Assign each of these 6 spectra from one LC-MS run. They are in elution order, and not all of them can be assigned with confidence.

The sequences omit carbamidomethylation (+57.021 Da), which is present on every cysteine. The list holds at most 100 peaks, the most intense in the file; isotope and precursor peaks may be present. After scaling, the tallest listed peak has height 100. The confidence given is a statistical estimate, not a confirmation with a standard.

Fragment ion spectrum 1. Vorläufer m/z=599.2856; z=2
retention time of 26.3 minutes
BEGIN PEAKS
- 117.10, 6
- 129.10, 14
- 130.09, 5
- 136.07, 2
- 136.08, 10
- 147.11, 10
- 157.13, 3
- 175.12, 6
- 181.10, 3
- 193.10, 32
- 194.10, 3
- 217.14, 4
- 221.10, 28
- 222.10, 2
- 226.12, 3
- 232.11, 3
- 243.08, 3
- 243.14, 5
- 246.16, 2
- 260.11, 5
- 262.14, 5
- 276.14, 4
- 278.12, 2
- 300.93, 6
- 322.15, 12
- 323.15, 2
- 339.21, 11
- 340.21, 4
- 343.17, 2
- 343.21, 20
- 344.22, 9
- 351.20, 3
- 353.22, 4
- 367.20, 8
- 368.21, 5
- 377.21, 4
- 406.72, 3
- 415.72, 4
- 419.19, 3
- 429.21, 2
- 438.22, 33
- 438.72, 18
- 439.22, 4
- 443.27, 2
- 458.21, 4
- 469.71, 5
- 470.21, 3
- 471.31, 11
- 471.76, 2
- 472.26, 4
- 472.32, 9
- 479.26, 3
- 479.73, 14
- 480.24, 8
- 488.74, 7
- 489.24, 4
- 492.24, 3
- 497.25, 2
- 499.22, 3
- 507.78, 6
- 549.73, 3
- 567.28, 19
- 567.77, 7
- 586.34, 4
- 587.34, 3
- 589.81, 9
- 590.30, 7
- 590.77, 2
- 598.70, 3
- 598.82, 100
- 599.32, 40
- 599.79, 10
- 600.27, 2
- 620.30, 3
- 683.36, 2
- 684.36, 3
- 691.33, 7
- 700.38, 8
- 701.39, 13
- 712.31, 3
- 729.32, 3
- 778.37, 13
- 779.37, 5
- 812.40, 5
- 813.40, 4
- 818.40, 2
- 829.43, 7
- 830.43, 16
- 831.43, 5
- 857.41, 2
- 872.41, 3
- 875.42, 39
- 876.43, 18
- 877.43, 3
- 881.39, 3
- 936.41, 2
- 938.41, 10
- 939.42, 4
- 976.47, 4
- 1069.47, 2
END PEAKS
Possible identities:
1. GYTPSAQDTEK selected as M+1 [99%]
PTMs: none
Elemental formula: C50H77N13O21
Peak annotations: y1+ 147.11, y3+ 377.21, y4+ 492.24, y5+ 620.30, y6+ 691.33, y7+ 778.37, y8+ 875.42, y8++ 438.22, y9+ 976.47, y9++ 488.74, b2+ 221.10, b3+ 322.15, y1-H2O+ 129.10, y1-NH3+ 130.09, y8-H2O+ 857.41, y8-H2O++ 429.21, y9-H2O++ 479.73, a2+ 193.10, internal PSAQDT 600.27, Y immonium 136.08, a2+ isotope 194.10, b2+ isotope 222.10, b3+ isotope 323.15, y8++ isotope 438.72, y8++ 2nd isotope 439.22, y9-H2O++ isotope 480.24, y9++ isotope 489.24, y7+ isotope 779.37, y8+ isotope 876.43, y8+ 2nd isotope 877.43

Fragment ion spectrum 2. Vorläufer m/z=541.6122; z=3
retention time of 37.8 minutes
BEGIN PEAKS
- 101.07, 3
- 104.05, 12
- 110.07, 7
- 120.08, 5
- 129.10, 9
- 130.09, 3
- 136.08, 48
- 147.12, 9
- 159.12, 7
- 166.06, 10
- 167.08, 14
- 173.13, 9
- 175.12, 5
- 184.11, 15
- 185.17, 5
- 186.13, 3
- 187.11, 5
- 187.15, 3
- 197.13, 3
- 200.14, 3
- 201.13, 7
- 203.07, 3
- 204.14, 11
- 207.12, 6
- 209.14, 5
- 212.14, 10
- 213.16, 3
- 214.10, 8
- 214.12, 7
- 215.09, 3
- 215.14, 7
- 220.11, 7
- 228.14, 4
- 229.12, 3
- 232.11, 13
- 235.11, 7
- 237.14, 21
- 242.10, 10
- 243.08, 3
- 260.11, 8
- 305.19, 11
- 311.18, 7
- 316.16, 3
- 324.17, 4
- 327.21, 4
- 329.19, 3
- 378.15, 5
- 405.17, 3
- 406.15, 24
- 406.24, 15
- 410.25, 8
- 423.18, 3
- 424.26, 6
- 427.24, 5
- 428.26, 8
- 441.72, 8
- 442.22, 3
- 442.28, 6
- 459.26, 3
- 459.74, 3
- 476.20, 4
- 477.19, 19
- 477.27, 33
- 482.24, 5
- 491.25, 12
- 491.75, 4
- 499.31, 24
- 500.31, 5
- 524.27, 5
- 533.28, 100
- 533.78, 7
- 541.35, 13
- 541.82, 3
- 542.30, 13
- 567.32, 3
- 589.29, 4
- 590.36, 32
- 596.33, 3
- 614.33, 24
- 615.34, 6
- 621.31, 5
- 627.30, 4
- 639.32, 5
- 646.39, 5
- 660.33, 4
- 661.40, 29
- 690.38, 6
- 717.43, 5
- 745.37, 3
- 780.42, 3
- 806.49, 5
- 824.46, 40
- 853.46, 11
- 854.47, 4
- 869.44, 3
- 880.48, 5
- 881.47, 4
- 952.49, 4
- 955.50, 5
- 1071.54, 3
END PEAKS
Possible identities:
1. VHSVESMGT[Dehydrated]VDGPGIR [35%]
Peak annotations: y1+ 175.12, y4+ 442.28, y5+ 499.31, y6+ 614.33, y9+ 853.46, y9++ 427.24, y11+ 1071.54, b2+ 237.14, b3+ 324.17, b6+ 639.32, y6-H2O+ 596.33, b6-H2O+ 621.31, a2+ 209.14, M immonium 104.05, H immonium 110.07, y5+ isotope 500.31, y6+ isotope 615.34, y9+ isotope 854.47

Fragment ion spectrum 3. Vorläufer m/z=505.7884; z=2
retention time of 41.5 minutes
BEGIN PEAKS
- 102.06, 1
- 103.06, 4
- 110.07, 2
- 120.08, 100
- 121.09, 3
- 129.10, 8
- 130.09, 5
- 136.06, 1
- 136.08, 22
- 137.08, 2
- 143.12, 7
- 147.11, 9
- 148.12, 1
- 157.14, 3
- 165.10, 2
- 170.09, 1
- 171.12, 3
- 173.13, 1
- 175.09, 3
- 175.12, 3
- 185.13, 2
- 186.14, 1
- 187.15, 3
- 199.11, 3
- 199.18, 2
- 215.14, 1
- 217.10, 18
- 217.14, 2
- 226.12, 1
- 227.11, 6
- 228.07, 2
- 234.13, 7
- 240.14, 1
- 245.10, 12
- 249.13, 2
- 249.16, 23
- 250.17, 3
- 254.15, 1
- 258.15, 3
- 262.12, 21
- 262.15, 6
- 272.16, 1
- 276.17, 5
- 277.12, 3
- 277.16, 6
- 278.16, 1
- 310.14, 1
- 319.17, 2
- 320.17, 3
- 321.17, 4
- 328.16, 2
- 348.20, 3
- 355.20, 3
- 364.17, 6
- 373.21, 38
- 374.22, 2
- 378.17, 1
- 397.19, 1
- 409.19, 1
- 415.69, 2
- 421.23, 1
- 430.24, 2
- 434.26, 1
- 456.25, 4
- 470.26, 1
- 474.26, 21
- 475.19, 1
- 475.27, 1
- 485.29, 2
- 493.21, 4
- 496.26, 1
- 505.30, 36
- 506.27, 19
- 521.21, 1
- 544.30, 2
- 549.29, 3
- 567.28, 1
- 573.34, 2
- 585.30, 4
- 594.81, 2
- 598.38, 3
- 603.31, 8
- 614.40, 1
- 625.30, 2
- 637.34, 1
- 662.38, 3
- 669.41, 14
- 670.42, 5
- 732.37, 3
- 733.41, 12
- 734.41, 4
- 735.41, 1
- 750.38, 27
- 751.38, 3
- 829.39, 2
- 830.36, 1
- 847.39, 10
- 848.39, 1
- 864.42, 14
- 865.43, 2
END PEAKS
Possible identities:
1. YIALQVM[Oxidation]R selected as M+1 [60%]
Peak annotations: y1+ 175.12, y3+ 421.23, y4+ 549.29, y5+ 662.38, y6+ 733.41, b2+ 277.16, b3+ 348.20, y4-CH4SO+ 485.29, y5-CH4SO+ 598.38, y6-CH4SO+ 669.41, a2+ 249.16, Y immonium 136.08, Y immonium isotope 137.08, a2+ isotope 250.17, b2+ isotope 278.16, y6-CH4SO+ isotope 670.42, y6+ isotope 734.41, y6+ 2nd isotope 735.41

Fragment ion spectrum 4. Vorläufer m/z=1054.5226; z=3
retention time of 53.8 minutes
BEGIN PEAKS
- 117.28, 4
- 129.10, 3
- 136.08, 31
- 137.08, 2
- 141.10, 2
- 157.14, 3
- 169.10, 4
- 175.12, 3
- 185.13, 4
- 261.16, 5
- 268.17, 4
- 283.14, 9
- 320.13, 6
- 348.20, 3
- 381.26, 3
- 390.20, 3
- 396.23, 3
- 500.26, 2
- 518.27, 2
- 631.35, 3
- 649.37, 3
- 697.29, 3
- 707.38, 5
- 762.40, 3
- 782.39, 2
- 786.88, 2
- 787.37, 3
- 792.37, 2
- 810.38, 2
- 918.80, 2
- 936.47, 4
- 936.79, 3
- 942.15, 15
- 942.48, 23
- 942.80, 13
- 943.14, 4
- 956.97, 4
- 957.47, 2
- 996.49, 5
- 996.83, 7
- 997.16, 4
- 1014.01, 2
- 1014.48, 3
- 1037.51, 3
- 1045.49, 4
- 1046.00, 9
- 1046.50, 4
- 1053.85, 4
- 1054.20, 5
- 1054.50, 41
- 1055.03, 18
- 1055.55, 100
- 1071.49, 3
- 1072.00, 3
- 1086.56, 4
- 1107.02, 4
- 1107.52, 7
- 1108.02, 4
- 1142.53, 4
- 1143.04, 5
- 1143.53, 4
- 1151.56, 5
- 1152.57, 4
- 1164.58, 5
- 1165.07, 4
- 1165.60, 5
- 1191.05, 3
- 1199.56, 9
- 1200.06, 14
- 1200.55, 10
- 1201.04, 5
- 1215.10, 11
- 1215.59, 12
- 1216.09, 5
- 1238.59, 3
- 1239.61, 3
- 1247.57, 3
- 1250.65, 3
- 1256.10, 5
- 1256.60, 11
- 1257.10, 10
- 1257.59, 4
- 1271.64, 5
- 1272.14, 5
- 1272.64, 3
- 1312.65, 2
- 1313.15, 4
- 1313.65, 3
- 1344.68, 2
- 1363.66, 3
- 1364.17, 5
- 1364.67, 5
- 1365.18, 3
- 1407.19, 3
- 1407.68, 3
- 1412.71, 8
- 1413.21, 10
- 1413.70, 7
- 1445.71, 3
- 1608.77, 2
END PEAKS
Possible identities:
1. LAYSTLINAADYTNSVSHSPYESPQQFR selected as M+2 [85%]
2. LAYSTLIN[Deamidated]AADYTNSVSHSPYESPQQFR selected as M+1 [5%]
PTMs: none
Elemental formula: C140H207N37O47
Peak annotations for the leading candidate: y1+ 175.12, y6+ 762.40, y9+ 1151.56, y10+ 1238.59, y18++ 1071.49, y19++ 1107.02, y20++ 1142.53, y22++ 1256.10, y23++ 1312.65, b2+ 185.13, b3+ 348.20, b6+ 649.37, y22-NH3++ 1247.57, b5-H2O+ 518.27, b6-H2O+ 631.35, b19-NH3++ 996.49, a2+ 157.14, prec+++ 1053.85, Y immonium 136.08, Y immonium isotope 137.08, y18++ isotope 1072.00, y19++ isotope 1107.52, y19++ 2nd isotope 1108.02, y20++ isotope 1143.04, y20++ 2nd isotope 1143.53, y9+ isotope 1152.57, y22++ isotope 1256.60, y22++ 2nd isotope 1257.10, y22++ 3rd isotope 1257.59, y23++ isotope 1313.15, y23++ 2nd isotope 1313.65

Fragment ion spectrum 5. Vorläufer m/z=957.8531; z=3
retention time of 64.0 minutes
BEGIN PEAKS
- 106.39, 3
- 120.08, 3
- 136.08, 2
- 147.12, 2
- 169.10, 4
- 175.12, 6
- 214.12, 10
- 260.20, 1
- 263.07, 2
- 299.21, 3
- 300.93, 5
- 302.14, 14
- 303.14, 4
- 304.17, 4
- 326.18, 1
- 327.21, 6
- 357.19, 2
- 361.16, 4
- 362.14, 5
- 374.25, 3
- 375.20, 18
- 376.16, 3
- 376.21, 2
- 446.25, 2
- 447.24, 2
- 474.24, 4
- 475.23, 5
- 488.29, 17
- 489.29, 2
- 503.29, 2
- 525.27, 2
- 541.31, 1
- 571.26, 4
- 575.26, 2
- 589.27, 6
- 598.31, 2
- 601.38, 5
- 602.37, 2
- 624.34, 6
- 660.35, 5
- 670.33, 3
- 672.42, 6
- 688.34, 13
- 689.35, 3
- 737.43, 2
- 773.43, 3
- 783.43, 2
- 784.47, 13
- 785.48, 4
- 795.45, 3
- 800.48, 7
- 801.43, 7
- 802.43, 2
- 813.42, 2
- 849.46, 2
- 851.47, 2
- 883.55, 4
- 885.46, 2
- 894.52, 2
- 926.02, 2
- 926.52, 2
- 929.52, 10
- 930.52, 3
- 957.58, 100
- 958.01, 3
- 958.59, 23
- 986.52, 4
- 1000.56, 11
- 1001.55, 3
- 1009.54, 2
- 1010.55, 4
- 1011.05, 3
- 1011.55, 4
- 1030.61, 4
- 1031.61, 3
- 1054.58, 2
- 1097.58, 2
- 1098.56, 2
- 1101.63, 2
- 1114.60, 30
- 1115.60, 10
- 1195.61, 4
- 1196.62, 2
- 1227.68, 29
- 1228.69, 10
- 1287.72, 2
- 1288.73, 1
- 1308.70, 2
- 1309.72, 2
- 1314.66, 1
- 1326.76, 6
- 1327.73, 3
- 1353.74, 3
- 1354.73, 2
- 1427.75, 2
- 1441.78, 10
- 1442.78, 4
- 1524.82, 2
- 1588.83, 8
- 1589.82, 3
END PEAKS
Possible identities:
1. EARPDLIVDGEIQFDAAFVPEVAQLK selected as M+1 [90%]
PTMs: none
Elemental formula: C130H204N32O41
Protein's organism: Brochothrix thermosphacta
Peak annotations: y1+ 147.12, y2+ 260.20, y7+ 784.47, y8+ 883.55, y9+ 1030.61, y10+ 1101.63, y12+ 1287.72, b3+ 357.19, b7+ 795.45, b8+ 894.52, b9+ 1009.54, b11+ 1195.61, b11++ 598.31, b12+ 1308.70, b16++ 885.46, b10-NH3++ 525.27, F immonium 120.08, b9+ isotope 1010.55, b9+ 2nd isotope 1011.55, b11+ isotope 1196.62

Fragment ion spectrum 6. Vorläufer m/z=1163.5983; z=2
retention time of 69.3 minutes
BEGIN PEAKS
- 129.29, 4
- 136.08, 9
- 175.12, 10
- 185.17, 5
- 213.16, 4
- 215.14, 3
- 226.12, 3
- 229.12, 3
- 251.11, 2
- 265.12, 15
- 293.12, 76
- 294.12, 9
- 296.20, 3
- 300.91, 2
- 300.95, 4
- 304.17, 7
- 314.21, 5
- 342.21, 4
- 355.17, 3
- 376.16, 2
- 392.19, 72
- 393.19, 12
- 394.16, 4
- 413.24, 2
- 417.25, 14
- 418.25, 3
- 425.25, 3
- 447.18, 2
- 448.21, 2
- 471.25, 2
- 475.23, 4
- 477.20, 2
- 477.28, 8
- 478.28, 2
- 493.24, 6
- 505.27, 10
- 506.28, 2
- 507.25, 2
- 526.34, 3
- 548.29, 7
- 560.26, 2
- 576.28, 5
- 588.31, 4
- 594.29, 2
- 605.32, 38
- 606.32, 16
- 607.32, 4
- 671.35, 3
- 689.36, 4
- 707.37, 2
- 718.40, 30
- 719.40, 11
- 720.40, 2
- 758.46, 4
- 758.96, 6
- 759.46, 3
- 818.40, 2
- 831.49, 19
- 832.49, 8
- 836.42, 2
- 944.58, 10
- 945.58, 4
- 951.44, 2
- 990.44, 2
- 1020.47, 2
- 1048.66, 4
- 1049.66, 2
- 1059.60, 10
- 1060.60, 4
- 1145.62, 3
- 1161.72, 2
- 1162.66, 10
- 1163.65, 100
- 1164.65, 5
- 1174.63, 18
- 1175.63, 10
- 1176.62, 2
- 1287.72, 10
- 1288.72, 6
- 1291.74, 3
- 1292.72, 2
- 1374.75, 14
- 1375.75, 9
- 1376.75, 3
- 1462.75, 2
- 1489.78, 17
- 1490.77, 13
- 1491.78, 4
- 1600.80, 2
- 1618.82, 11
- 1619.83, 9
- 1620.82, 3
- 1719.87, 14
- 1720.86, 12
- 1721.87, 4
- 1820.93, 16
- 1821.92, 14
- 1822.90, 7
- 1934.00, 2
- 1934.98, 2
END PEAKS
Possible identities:
1. YEVITTEDSLDDIILGMIER selected as M+1 [99%]
PTMs: none
Elemental formula: C101H165N23O37S
Protein's organism: Brochothrix thermosphacta
Peak annotations: y1+ 175.12, y2+ 304.17, y3+ 417.25, y4+ 548.29, y5+ 605.32, y6+ 718.40, y7+ 831.49, y8+ 944.58, y9+ 1059.60, y10+ 1174.63, y11+ 1287.72, y12+ 1374.75, y13+ 1489.78, y14+ 1618.82, y15+ 1719.87, y16+ 1820.93, y17+ 1934.00, b2+ 293.12, b3+ 392.19, b4+ 505.27, b6+ 707.37, b7+ 836.42, b8+ 951.44, y14-H2O+ 1600.80, b5-H2O+ 588.31, b6-H2O+ 689.36, b9-H2O+ 1020.47, a2+ 265.12, a4+ 477.28, internal VI-CO 185.17, internal VI 213.16, internal IT 215.14, internal EV 229.12, internal VIT-H2O 296.20, internal VIT 314.21, internal EVI 342.21, internal TTED 447.18, Y immonium 136.08, b2+ isotope 294.12, b3+ isotope 393.19, y3+ isotope 418.25, a4+ isotope 478.28, b4+ isotope 506.28, y5+ isotope 606.32, y5+ 2nd isotope 607.32, y6+ isotope 719.40, y7+ isotope 832.49, y8+ isotope 945.58, y9+ isotope 1060.60, y10+ isotope 1175.63, y11+ isotope 1288.72, y12+ isotope 1375.75, y12+ 2nd isotope 1376.75, y13+ isotope 1490.77, y13+ 2nd isotope 1491.78, y14+ isotope 1619.83, y14+ 2nd isotope 1620.82, y15+ isotope 1720.86, y15+ 2nd isotope 1721.87

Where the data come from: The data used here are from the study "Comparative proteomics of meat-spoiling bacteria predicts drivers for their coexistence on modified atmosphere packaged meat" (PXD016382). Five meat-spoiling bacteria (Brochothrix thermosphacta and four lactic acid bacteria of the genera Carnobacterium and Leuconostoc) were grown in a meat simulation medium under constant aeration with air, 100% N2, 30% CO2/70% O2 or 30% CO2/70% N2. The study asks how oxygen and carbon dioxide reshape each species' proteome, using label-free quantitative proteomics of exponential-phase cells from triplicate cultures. Sample details: material: bacterial cells; medium: meat simulation medium; time: exponential growth phase. The digest was prepared with trypsin. Fragment spectra were generated by HCD and measured on Q Exactive HF-X.